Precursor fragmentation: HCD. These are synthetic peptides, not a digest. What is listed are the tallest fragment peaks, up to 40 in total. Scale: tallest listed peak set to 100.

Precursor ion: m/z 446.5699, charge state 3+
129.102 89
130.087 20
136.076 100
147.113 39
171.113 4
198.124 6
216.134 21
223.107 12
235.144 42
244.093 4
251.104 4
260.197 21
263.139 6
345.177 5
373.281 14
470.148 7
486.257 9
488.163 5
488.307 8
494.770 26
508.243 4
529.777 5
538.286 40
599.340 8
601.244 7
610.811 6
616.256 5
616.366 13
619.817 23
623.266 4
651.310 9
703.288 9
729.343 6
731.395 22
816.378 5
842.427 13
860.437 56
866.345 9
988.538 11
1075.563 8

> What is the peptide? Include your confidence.
VYSKEDQDLLK (prob. 0.99)

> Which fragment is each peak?
- y1-H2O, 129.102
- y1-NH3, 130.087
- immonium Y, 136.076
- y1, 147.113
- int. SK-H2O, 198.124
- int. SK, 216.134
- int. YS-CO, 223.107
- a2, 235.144
- int. DQ, 244.093
- int. YS, 251.104
- y2, 260.197
- b2, 263.139
- int. SKE, 345.177
- y3, 373.281
- y8-NH3++, 486.257
- int. EDQD, 488.163
- y4, 488.307
- y8++, 494.770
- int. YSKE, 508.243
- y9-NH3++, 529.777
- y9++, 538.286
- y5-NH3, 599.340
- y10-H2O++, 610.811
- y5, 616.366
- y10++, 619.817
- y6, 731.395
- y7-H2O, 842.427
- y7, 860.437
- y8, 988.538
- y9, 1075.563

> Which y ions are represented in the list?
y1, y2, y3, y4, y5, y6, y7, y8, y9 and y10.

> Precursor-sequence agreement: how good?
Error +0.3 ppm vs. calculated m/z 446.5698.

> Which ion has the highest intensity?
The signal at m/z 136.076 is annotated immonium Y: the immonium ion of tyrosine.